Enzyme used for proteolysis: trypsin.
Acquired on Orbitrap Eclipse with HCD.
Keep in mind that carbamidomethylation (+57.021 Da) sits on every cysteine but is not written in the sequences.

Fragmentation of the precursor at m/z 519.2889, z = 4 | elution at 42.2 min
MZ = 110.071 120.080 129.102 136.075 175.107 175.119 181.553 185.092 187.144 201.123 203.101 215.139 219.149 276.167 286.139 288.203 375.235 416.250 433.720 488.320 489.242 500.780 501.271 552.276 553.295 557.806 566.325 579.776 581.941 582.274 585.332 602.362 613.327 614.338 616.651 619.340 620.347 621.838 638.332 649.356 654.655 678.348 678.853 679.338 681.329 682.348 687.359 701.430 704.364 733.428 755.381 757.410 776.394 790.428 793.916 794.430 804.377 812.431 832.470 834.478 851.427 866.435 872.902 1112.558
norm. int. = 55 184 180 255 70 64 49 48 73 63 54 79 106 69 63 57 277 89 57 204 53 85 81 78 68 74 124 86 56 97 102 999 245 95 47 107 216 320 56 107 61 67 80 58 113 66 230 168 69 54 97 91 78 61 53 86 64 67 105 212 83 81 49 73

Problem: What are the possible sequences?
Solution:
  KISSPTGSKDLQMVNISLR	very strong, 99%

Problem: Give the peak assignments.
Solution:
175.119: y1
288.203: y2
375.235: y3
488.320: y4
602.362: y5
701.430: y6
832.470: y7
649.356: y18+++
416.250: b4
501.271: b10++
557.806: b11++
621.838: b12++
687.359: b13++
793.916: b15++
585.332: y5-NH3
613.327: b12-NH3++
678.348: b13-H2O++
185.092: SP internal
201.123: IS internal
286.139: SPT internal
678.853: b13-H2O++ iso1

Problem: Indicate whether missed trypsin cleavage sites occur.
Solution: Yes, 2; the enzyme did not cut after K1 and K9.

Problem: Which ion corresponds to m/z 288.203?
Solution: m/z 288.203 is due to y2, that is, the last 2 residues (LR), charge 1+.

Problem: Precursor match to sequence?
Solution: Against the calculated m/z of 519.2886, the error is +0.6 ppm.